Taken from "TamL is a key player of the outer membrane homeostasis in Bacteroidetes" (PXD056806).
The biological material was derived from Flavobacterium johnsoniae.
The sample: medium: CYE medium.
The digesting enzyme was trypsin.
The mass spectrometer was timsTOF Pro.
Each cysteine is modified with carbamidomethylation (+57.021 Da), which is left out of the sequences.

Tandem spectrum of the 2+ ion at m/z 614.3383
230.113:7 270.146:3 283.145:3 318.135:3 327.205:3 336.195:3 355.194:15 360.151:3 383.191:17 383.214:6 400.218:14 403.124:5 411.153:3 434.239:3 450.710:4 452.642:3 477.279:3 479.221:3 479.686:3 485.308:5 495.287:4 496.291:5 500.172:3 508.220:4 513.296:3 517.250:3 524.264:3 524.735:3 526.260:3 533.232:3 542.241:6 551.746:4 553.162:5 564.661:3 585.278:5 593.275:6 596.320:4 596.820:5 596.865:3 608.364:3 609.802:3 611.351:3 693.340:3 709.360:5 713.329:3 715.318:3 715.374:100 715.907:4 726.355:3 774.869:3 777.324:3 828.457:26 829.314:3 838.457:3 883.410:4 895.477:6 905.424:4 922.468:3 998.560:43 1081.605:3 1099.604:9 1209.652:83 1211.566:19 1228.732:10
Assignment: QTGILPNSELR
P(correct): 0.90
Mods: none
Elemental formula: C52H90N16O18
Calculated monoisotopic mass: 1226.6619 Da
Error: +0.1 ppm
Share of listed intensity explained: 43%
Cleavages seen: 4 of 10
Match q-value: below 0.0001
From protein: SusC-like TonB-dependent receptor (Fjoh_0403, A5FMY7)
Residues: 387-397
Species: Flavobacterium johnsoniae
Measured neutral mass: 1226.662 Da
Stretches of unproven order: G3-I4, P6-R11
Ion assignments:
  715.374 y(6)
  998.560 y(9)
  828.457 y(7)
  383.191 b(4)-NH3
  400.218 b(4)
  1099.604 y(10)
  230.113 b(2)
  485.308 a(5)
  495.287 b(5)-H2O
  922.468 b(9)-H2O
  1081.605 y(10)-H2O
  513.296 b(5)